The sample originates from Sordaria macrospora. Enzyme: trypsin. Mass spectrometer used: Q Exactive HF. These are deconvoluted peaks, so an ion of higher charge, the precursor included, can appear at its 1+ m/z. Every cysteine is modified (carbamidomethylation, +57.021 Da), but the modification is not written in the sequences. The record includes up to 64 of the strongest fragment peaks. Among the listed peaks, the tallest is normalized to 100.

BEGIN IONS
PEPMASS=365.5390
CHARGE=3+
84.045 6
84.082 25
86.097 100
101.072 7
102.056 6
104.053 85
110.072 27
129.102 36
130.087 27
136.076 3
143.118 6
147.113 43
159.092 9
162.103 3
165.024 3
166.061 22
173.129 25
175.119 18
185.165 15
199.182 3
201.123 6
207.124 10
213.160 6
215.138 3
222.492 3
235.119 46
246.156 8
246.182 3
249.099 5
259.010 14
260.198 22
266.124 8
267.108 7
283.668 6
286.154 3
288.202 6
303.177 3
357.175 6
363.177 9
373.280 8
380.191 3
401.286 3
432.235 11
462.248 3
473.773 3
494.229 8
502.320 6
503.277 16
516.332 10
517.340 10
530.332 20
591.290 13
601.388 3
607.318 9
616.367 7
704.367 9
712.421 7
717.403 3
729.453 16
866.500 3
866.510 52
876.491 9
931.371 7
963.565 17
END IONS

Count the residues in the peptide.
It has 9 residues.

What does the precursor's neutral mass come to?
Subtract 1.00728 from the m/z and multiply the result by 3: 1093.595 Da.

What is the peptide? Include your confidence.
{"MPHQVEILK": "secure"}

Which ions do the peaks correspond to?
* 84.045 = imm E-H2O
* 84.082 = imm K-NH3
* 86.097 = imm L/I
* 101.072 = imm Q
* 102.056 = imm E
* 104.053 = imm M
* 110.072 = imm H
* 129.102 = y1-H2O
* 130.087 = y1-NH3
* 147.113 = y1
* 207.124 = int PH-CO
* 235.119 = int PH
* 260.198 = y2
* 266.124 = int HQ
* 357.175 = int QVE
* 363.177 = int PHQ
* 373.280 = y3
* 462.248 = int PHQV
* 473.773 = y8-NH3^2+
* 502.320 = y4
* 591.290 = int PHQVE
* 601.388 = y5
* 712.421 = y6-NH3
* 729.453 = y6
* 866.510 = y7
* 963.565 = y8

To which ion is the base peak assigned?
What appears at m/z 86.097 is imm L/I, namely the immonium ion of leucine or isoleucine.

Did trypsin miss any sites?
Count: 0.

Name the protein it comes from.
Cut9 interacting protein Scn1 (SMACR_01680, A0A8S8ZYQ2), residues 217 to 225.